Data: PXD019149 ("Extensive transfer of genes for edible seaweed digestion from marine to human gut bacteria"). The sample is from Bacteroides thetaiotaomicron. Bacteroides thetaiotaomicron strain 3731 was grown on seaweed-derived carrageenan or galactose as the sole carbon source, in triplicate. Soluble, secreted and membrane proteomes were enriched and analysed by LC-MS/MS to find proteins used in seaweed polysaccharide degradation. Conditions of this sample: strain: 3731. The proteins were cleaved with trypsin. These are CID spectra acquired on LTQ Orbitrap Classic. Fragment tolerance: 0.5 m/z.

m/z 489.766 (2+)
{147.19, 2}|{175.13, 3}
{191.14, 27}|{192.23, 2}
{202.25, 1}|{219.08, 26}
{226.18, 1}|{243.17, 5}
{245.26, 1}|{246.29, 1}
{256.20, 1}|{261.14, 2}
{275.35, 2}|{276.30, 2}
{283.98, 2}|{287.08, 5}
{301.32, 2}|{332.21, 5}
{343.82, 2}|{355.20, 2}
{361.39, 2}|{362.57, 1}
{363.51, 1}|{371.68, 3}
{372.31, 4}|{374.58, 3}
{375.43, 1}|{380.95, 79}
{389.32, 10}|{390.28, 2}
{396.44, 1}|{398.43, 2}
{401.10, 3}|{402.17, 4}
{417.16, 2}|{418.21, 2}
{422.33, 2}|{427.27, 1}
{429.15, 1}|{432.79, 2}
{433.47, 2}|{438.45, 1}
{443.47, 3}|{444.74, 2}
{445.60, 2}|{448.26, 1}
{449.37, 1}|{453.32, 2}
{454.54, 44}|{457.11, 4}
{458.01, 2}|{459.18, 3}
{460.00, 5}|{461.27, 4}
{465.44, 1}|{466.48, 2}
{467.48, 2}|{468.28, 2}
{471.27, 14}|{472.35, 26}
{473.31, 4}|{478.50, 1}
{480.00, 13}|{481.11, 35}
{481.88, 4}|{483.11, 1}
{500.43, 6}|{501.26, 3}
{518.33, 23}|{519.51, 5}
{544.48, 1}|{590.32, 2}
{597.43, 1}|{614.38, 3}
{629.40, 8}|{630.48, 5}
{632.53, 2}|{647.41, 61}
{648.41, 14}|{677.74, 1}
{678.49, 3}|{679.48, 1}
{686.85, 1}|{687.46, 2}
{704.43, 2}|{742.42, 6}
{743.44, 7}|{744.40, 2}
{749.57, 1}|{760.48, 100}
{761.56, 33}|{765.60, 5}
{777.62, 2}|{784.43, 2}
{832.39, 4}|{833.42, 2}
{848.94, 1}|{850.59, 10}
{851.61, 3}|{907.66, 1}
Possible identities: {"AFLEENKK": "99%"}
PTMs: none | Theoretical neutral mass: 977.5182 Da | Order not fixed by the main ion series: none
What each peak is: 147.19 (y1); 275.35 (y2); 389.32 (y3); 518.33 (y4); 647.41 (y5); 760.48 (y6); 380.95 (y6++); 454.54 (y7++); 219.08 (b2); 332.21 (b3); 461.27 (b4); 704.43 (b6); 832.39 (b7); 372.31 (y3-NH3); 629.40 (y5-H2O); 742.42 (y6-H2O); 743.44 (y6-NH3); 191.14 (a2); 481.11 (precursor-H2O++); 390.28 (y3 iso1); 519.51 (y4 iso1); 648.41 (y5 iso1); 744.40 (y6-NH3 iso1); 761.56 (y6 iso1); 833.42 (b7 iso1)